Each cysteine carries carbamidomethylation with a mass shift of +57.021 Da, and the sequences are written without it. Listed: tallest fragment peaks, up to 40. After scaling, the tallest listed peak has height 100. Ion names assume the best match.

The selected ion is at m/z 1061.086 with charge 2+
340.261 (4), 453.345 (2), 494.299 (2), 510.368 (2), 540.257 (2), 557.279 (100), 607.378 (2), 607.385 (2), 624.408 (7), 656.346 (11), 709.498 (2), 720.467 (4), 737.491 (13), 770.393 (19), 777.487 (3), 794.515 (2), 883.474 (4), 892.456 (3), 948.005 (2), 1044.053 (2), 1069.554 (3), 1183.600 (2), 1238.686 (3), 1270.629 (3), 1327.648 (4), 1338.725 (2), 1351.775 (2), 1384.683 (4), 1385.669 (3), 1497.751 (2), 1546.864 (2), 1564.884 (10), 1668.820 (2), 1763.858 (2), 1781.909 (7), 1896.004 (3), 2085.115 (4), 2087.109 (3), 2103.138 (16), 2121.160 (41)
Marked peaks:
mz,ion
340.261,b(3)
453.345,b(4)
510.368,b(5)
540.257,y(5)-NH3
557.279,y(5)
607.385,b(6)-NH3
624.408,b(6)
656.346,y(6)
709.498,a(7)
720.467,b(7)-NH3
737.491,b(7)
770.393,y(7)
777.487,b(8)-NH3
794.515,b(8)
883.474,y(8)
948.005,y(18)++
1069.554,y(9)
1183.600,y(10)
1238.686,b(12)
1270.629,y(11)
1327.648,y(12)
1351.775,b(13)
1384.683,y(13)
1497.751,y(14)
1546.864,b(15)-H2O
1564.884,b(15)
1668.820,y(16)
1781.909,y(17)
2121.160,precursor
Call: IIILGNLGGSNWINVPNNGR
Conf.: 0.99
Modifications: none
Formula: C94H153N29O27
Theoretical neutral mass: 2120.1491 Da
Share of listed intensity explained: 87%
Cleavages seen: 14 of 19
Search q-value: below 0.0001

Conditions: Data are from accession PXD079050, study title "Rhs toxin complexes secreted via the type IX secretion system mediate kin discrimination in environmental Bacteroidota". Organism of origin: Chryseobacterium nematophagum. Sample conditions: material: culture supernatant (secreted proteins); genotype: wild type; time: overnight culture; extract: TCA precipitation. The protein sample was treated with trypsin for digestion. Data were collected on timsTOF HT.